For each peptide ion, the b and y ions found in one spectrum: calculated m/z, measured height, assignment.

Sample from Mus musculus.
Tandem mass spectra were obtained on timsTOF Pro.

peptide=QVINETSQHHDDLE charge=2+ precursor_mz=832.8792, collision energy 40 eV
341.218 39 b3
455.261 44 b4
584.304 37 b5
628.257 57 y5
685.352 24 b6
765.316 100 y6
772.384 45 b7
893.375 23 y7
900.442 31 b8
980.407 9 y8
1037.501 45 b9
1081.454 44 y9

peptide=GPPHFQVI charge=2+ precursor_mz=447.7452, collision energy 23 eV
389.193 40 b4
506.297 22 y4
536.262 53 b5
643.356 48 y5
664.320 94 b6
740.409 77 y6
763.389 100 b7

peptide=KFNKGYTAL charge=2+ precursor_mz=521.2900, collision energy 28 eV
390.214 96 b3
467.250 100 y4
518.309 78 b4
575.330 75 b5
652.366 56 y6
738.393 78 b6
766.409 85 y7
839.441 40 b7
910.478 49 b8
913.478 88 y8

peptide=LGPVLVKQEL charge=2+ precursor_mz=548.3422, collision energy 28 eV
367.234 38 b4
389.203 13 y3
480.318 21 b5
517.298 57 y4
579.386 45 b6
616.366 33 y5
707.481 12 b7
729.451 100 y6
828.519 48 y7
835.540 21 b8
925.572 20 y8
964.583 14 b9
982.593 22 y9